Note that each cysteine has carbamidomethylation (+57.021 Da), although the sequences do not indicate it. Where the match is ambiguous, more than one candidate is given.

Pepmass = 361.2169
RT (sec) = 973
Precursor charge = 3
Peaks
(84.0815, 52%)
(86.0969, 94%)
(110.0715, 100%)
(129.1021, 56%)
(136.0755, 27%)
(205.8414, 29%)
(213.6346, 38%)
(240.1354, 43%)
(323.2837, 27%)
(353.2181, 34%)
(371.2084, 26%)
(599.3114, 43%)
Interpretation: QKILEVHSK [probable, 90%]
Elemental formula: C48H84N14O14
Theoretical neutral mass: 1080.6291 Da
Matched intensity: 79%
Backbone bonds with an ion: 2 of 8
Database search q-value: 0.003
Protein match: ATP-dependent zinc metalloprotease FtsH (ftsH, A0ACD4B7K3)
Measured neutral mass: 1080.629 Da
Order taken from the database: Q1-L4, E5-V6, H7-K9
Ion assignments: 84.0815 -> K-NH3 immonium, 86.0969 -> L/I immonium, 110.0715 -> H immonium, 129.1021 -> y1-H2O, 240.1354 -> b2-NH3, 353.2181 -> b3-NH3, 371.2084 -> y3, 599.3114 -> y5

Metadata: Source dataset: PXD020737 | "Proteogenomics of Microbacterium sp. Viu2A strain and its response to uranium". Organism: Microbacterium sp. Sample conditions: strain: Viu2A. Digested with trypsin. Measurements were performed with Q Exactive HF as the instrument.